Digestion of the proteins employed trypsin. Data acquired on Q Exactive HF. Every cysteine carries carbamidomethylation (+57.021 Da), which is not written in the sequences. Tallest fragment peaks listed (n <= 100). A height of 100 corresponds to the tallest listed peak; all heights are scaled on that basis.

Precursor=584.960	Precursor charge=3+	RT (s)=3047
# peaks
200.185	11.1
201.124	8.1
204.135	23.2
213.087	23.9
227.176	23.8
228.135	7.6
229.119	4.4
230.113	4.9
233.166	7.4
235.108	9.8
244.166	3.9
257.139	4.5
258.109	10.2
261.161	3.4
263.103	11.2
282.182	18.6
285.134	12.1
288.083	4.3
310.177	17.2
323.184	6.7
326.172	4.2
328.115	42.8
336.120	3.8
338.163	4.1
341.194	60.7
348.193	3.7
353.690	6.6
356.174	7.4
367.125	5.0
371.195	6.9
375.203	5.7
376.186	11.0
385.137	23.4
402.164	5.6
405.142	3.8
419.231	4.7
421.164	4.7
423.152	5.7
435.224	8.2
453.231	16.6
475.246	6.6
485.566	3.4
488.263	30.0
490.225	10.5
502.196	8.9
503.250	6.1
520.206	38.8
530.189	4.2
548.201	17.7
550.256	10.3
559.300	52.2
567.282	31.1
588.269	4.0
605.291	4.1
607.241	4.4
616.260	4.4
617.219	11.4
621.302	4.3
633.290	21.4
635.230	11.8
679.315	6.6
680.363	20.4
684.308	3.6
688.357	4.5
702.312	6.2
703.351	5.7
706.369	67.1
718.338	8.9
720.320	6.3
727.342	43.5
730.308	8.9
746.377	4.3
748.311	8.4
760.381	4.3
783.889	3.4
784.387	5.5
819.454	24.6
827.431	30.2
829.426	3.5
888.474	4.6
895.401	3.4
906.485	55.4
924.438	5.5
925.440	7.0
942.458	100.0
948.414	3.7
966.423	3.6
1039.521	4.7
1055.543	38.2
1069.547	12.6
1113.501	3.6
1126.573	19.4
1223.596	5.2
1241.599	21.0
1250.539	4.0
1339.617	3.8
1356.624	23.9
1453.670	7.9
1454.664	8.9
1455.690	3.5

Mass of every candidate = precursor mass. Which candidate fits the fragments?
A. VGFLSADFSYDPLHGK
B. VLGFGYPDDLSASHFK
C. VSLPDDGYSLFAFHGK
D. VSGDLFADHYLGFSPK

Candidate C, VSLPDDGYSLFAFHGK. For the b and y ions, the match counts are 4 for A, 0 for B, 16 for C and 2 for D.

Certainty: secure
Assigned peaks: 204.135 = y2, 341.194 = y3, 488.263 = y4, 559.300 = y5, 706.369 = y6, 353.690 = y6^2, 819.454 = y7, 906.485 = y8, 1069.547 = y9, 1126.573 = y10, 1241.599 = y11, 621.302 = y11^2, 1356.624 = y12, 1453.670 = y13, 727.342 = y13^2, 783.889 = y14^2, 323.184 = y3-H2O, 888.474 = y8-H2O, 1223.596 = y11-H2O, 718.338 = y13-H2O^2, 282.182 = b3-H2O, 288.083 = int. DDG, 326.172 = int. LPD, 328.115 = int. PDD, 336.120 = int. DGY, 348.193 = int. SLF, 356.174 = int. AFH, 385.137 = int. PDDG, 419.231 = int. SLFA, 423.152 = int. DGYS, 548.201 = int. PDDGY, 635.230 = int. PDDGYS, 784.387 = y14^2 iso1, 1454.664 = y13 iso1